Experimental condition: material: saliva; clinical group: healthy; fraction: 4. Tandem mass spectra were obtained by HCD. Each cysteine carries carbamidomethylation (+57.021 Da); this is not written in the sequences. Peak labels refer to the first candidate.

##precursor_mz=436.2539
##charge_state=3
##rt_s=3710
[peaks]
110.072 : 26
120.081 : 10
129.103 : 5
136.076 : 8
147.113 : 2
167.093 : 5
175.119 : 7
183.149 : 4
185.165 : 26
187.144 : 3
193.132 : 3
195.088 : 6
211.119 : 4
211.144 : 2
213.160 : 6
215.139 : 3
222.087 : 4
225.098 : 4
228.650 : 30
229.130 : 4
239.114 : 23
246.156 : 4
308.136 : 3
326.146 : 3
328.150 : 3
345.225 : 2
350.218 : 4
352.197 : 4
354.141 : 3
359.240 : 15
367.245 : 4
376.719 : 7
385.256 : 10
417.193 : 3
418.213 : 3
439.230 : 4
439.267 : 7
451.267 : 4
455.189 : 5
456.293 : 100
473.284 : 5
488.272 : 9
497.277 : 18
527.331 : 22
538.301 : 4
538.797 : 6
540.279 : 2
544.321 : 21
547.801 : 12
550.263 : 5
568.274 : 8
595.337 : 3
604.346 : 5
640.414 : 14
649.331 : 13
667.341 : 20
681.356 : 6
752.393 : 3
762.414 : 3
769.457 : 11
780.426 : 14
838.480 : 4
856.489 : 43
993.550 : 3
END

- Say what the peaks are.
  m/z 246.156: y2 +RA
m/z 359.240: y3 +L
m/z 456.293: y4 +P
m/z 228.650: y4(2+)
m/z 527.331: y5 +A
m/z 640.414: y6 +L
m/z 769.457: y7 +E
m/z 856.489: y8 +S
m/z 993.550: y9 +H
m/z 497.277: y9(2+)
m/z 547.801: y10(2+) +T
m/z 604.346: y11(2+) +L
m/z 213.160: b2 +VL
m/z 451.267: b4 +TH
m/z 538.301: b5 +S
m/z 667.341: b6 +E
m/z 780.426: b7 +L
m/z 229.130: y2-NH3
m/z 439.267: y4-NH3
m/z 376.719: y7-NH3(2+)
m/z 838.480: y8-H2O
m/z 488.272: y9-H2O(2+)
m/z 538.797: y10-H2O(2+)
m/z 595.337: y11-H2O(2+)
m/z 649.331: b6-H2O
m/z 762.414: b7-H2O
m/z 185.165: a2
m/z 183.149: internal PL-CO
m/z 187.144: internal LT-CO
m/z 211.119: internal TH-CO
m/z 211.144: internal PL
m/z 215.139: internal LT
m/z 225.098: internal HS
m/z 239.114: internal TH
m/z 308.136: internal THS-H2O
m/z 326.146: internal THS
m/z 352.197: internal LTH
m/z 354.141: internal HSE
m/z 367.245: internal PLR
m/z 439.230: internal LTHS
m/z 455.189: internal THSE
m/z 110.072: imm H

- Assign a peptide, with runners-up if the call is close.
  VLTHSELAPLRA - confident